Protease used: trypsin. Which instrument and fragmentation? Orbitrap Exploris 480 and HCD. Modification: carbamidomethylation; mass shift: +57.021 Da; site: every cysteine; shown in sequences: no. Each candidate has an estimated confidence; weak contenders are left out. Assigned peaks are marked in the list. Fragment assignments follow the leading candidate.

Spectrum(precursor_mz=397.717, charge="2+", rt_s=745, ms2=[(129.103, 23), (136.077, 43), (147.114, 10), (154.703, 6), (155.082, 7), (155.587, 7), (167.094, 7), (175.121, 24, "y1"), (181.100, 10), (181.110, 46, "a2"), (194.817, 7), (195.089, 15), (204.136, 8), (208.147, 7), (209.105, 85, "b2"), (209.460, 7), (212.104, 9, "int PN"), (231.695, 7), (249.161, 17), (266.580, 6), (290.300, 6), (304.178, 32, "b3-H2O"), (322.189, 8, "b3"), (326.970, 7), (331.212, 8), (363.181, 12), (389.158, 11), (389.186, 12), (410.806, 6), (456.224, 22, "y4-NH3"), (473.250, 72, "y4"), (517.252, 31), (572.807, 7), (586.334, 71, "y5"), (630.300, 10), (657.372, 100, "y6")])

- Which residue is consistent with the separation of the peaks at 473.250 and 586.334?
  gap=113.084; residue=leucine or isoleucine (L/I); residue mass=113.084

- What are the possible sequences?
  HALPNSR
P(correct): 95%

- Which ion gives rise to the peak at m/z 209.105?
  The peak at m/z 209.105 belongs to b2, i.e. the first 2 residues (HA), charge 1+.

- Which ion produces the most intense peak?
  m/z 657.372 = y6; the last 6 residues (ALPNSR), charge 1+.

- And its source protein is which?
  ATP-dependent Clp protease proteolytic subunit (LOC113498842, A0A7E5W3A3), residues 148 to 154.

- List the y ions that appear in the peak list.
  y1, y4, y5 and y6.